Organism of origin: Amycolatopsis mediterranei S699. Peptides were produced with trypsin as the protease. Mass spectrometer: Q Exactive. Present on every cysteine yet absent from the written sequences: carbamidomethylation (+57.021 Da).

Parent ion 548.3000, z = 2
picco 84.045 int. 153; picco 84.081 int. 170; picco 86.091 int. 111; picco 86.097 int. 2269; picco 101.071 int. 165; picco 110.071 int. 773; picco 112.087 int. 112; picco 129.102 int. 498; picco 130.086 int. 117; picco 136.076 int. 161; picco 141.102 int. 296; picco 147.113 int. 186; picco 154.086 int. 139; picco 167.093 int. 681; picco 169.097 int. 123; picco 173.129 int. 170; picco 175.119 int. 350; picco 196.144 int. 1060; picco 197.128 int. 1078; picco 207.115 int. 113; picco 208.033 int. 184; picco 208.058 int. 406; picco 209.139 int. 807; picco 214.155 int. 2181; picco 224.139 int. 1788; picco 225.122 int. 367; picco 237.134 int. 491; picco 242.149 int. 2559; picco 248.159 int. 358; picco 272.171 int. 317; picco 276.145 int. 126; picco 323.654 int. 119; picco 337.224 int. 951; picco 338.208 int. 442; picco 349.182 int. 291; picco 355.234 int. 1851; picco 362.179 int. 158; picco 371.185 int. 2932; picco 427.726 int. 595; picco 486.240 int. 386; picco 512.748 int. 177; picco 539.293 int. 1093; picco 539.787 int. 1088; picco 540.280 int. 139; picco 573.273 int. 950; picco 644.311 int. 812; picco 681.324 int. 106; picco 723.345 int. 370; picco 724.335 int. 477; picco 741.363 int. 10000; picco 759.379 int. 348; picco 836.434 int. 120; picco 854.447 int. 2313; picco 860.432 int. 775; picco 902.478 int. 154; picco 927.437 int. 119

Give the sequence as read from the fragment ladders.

The 2+ precursor at m/z 548.3000 corresponds to a neutral mass of 1094.585 Da.

Starting from water plus a proton (19.018), the y series reads from the C-terminus:
y1 175.119: +156.101 = R
y3 349.182: +174.063 = a gap consistent with S + S
y4 486.240: +137.058 = H
y5 573.273: +87.033 = S
y6 644.311: +71.038 = A
y7 741.363: +97.052 = P
y8 854.447: +113.084 = L/I
Final y -> MH+: 241.15 = possibly L/I + Q (order not shown)

The b ladder begins at 1.007 (a proton) and is read from the N-terminus:
b2 242.149: +241.142 = possibly L/I + Q (order not shown)
b3 355.234: +113.085 = L/I

The steps fix (241.142 Da)LPASH(174.063 Da)R, where a mass stands for residues that they leave open. I and L are not distinguished.

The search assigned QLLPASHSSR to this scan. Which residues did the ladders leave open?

QL accounts for the 241.142 gap (calc. 241.143).
SS accounts for the 174.063 gap (calc. 174.064).
The peptide's calculated mass is 1094.583 Da.

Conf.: high
Peak identities: 741.363 [y7], 371.185 [y7²⁺], 242.149 [b2], 854.447 [y8], 86.097 [imm. L/I], 214.155 [a2], 355.234 [b3], 224.139 [b2-H2O], 539.293 [p-H2O²⁺], 539.787 [p-NH3²⁺], 337.224 [b3-H2O], 573.273 [y5], 644.311 [y6], 110.071 [imm. H], 427.726 [y8²⁺], 724.335 [y7-NH3], 338.208 [b3-NH3], 486.240 [y4], 723.345 [y7-H2O], 225.122 [b2-NH3], 175.119 [y1], 141.102 [internal PA-CO], 349.182 [y3], 101.071 [a1], 362.179 [y7-H2O²⁺], 84.045 [imm. Q-NH3], 169.097 [internal PA], 836.434 [y8-H2O], 112.087 [imm. R-NH3]